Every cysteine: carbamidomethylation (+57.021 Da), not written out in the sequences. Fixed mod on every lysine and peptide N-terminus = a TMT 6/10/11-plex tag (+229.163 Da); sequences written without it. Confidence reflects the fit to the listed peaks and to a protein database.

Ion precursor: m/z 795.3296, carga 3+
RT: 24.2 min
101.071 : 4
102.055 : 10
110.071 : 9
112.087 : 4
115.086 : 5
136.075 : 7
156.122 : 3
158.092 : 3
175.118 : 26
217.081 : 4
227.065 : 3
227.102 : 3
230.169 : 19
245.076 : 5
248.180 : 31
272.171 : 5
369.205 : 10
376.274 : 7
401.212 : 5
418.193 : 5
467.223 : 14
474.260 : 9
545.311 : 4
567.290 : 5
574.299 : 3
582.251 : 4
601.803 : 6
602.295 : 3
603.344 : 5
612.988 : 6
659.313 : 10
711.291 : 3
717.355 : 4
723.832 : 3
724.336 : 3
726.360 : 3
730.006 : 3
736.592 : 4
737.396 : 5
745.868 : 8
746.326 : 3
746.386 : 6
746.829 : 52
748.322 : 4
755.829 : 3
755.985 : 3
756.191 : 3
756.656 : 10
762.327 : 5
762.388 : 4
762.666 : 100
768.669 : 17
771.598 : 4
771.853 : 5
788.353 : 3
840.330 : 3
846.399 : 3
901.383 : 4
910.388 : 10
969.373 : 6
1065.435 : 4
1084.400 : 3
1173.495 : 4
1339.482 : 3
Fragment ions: 175.118 [y1 +R], 467.223 [y3 +YE], 582.251 [y4 +D], 711.291 [y5 +E], 840.330 [y6 +E], 969.373 [y7 +E], 1084.400 [y8 +D], 474.260 [b6^2+], 567.290 [b8^2+ +GE], 158.092 [y1-17], 1339.482 [y11-98], 603.344 [b3-17], 601.803 [b9-98^2+], 659.313 [b10-98^2+], 723.832 [b11-98^2+], 788.353 [b12-98^2+], 910.388 [b14-98^2+], 762.666 [p-98^3+], 217.081 [internal DE-28], 227.065 [internal DE-18], 245.076 [internal DE], 102.055 [E immonium], 112.087 [R-17 immonium], 136.075 [Y immonium], 230.169 [tag ion], 724.336 [b11-98^2+ M+1]
Peptide: SRFPTEGES(ph)DEEEDYER (confidence 0.99)
PTMs: phosphorylation on S9
Chemical formula: C93[13C]4H144N24[15N]O43P
Cleavages seen: 9 of 16
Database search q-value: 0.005
Source protein: Splicing factor 45 (rbm17, A0A8M2BC07)
Residues: 155-171
Measured neutral mass: 2382.967 Da
Cleavage: one end was not made by the enzyme

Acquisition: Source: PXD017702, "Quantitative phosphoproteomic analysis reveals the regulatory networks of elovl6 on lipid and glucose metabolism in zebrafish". Sample organism: Danio rerio. Experimental condition: material: liver; extract: IMAC phosphopeptide enrichment; tmt mix: wild type and elovl6 knockout livers. Enzyme: trypsin. The peptide ions were fragmented by HCD; the mass spectrometer was Q Exactive Plus.